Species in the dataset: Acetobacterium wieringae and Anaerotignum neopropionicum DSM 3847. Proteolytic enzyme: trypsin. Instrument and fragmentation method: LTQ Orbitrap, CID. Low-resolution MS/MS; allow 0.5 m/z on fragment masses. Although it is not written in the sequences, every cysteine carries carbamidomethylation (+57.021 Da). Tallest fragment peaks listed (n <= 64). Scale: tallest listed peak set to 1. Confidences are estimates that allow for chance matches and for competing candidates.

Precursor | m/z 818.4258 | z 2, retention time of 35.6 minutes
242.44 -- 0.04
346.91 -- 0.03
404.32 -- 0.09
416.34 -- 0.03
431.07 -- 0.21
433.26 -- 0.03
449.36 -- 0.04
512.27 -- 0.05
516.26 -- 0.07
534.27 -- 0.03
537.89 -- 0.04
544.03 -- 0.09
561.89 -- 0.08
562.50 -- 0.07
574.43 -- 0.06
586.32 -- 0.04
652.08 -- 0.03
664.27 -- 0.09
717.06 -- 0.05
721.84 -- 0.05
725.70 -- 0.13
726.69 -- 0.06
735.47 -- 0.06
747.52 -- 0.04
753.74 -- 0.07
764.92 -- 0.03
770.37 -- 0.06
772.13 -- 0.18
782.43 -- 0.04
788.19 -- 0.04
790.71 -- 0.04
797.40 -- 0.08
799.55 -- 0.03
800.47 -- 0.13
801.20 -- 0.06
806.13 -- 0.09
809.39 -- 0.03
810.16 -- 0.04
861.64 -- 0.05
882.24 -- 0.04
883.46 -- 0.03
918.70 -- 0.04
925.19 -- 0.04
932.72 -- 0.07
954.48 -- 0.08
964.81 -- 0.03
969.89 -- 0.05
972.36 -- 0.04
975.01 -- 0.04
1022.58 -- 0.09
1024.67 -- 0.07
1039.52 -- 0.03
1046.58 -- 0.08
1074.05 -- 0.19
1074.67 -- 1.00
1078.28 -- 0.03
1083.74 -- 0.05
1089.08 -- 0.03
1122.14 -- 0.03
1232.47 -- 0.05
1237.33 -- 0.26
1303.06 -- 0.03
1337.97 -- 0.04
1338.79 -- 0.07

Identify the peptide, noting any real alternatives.
LAITYPEIAEMQTR
Confidence in the match: 99%

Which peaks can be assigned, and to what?
404.32 y3 | 534.27 a5 | 537.89 y9(2+) | 562.50 b5 | 664.27 y5 | 735.47 y6 | 770.37 b7-H2O | 954.48 b9-H2O | 1074.67 y9 | 1083.74 b10-H2O | 1237.33 y10 | 1338.79 y11

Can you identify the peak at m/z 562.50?
That's b5 at m/z 562.50, in other words the first 5 residues (LAITY), charge 1+.

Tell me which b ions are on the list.
b5.